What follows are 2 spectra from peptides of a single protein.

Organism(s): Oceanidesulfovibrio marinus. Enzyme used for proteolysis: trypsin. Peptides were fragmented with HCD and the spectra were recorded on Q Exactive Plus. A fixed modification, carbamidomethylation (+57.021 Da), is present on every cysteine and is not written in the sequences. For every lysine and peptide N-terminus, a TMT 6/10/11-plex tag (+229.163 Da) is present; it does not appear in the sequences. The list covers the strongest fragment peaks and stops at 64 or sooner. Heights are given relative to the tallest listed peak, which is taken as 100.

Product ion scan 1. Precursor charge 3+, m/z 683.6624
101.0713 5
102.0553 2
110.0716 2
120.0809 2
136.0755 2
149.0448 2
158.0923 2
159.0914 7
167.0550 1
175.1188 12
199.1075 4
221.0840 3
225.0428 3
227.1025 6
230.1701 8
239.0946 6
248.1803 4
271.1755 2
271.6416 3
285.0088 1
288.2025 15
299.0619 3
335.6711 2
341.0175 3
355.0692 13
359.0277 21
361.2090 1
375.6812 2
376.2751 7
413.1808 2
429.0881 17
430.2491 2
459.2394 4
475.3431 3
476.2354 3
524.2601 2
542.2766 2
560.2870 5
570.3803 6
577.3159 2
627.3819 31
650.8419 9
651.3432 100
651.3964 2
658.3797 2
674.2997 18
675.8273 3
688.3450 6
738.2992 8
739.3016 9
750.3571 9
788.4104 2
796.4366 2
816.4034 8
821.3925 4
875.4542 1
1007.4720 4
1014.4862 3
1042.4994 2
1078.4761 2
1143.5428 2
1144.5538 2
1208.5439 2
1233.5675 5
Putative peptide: NDTQQPEWAPEWYR
Estimated confidence: 0.99
Fragment ions: imm. Q = 101.07, imm. E = 102.06, imm. Y = 136.08, y1-NH3 = 158.09, imm. W = 159.09, y1 = 175.12, cleaved tag = 230.17, y5(2+) = 375.68, b2 = 459.24, y3 = 524.26, b3-H2O = 542.28, b3 = 560.29, b4 = 688.35, y5 = 750.36, a5 = 788.41, b5 = 816.40, y6 = 821.39, y7 = 1007.47, b7 = 1042.50, y9 = 1233.57

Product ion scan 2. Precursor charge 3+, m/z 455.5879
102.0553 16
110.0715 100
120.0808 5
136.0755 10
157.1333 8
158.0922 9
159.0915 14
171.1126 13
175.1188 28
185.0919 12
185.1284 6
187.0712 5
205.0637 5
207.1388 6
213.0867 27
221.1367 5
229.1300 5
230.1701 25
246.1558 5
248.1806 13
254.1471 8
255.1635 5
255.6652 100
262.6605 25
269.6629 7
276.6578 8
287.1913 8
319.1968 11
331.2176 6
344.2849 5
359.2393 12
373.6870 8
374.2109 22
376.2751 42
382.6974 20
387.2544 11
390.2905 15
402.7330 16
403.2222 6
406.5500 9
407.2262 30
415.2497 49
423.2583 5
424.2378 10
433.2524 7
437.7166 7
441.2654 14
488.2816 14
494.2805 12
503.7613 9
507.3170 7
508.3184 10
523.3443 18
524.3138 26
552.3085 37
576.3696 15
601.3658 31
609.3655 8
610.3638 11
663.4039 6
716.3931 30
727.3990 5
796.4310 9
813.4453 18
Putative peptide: GQHPDLEIAR
Estimated confidence: 0.99
Fragment ions: imm. E = 102.06, imm. H = 110.07, int. IA-CO = 157.13, y1-NH3 = 158.09, y1 = 175.12, int. PD-CO = 185.09, int. IA = 185.13, int. PD = 213.09, y2-NH3 = 229.13, cleaved tag = 230.17, y2 = 246.16, b3(2+) = 276.66, b1 = 287.19, y3 = 359.24, b5(2+) = 382.70, a2 = 387.25, y7(2+) = 407.23, b2 = 415.25, y4 = 488.28, b7(2+) = 503.76, a3 = 524.31, b3 = 552.31, y5 = 601.37, y6 = 716.39, y7 = 813.45

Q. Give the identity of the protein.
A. Maltokinase (treS, A0A6P1ZFK0).

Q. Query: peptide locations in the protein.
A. NDTQQPEWAPEWYR (7-20), GQHPDLEIAR (770-779).

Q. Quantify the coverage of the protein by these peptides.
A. 2% of the sequence (24 out of 1118 residues).